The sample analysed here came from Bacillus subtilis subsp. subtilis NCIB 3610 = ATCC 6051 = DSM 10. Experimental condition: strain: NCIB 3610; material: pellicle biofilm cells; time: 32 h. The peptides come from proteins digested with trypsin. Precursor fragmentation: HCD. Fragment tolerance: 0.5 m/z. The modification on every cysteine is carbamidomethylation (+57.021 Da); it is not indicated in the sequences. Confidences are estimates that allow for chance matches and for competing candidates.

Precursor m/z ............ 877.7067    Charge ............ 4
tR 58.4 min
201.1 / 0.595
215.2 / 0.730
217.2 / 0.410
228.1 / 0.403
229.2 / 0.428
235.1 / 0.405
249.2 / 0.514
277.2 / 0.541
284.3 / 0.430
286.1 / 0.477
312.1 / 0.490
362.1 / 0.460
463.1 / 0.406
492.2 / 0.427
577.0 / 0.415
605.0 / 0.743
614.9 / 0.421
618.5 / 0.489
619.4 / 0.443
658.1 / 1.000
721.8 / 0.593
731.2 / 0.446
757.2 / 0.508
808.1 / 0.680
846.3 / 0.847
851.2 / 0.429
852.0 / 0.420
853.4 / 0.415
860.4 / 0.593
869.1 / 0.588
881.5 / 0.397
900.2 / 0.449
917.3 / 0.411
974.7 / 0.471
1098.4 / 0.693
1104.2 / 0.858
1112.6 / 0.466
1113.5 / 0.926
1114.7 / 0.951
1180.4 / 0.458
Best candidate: AVLLIHDM[+15.9949]QNYFVDAFTAGASPVTELSANIRK
Reliability: high
Modified residues: oxidation on M8
Formula: C157H247N41O48S
Mass error: +3.1 ppm
Share of listed intensity explained: 20%
From protein: Isochorismatase (dhbB, P45743)
Protein positions: 31-62
Species: Bacillus subtilis
Fragment assignments: b3 at 284.3, b11 2+ or y12 2+ at 658.1, y16 2+ at 808.1, y17 2+ at 881.5, y18 2+ at 917.3, y19 2+ at 974.7, y30 3+ at 1113.5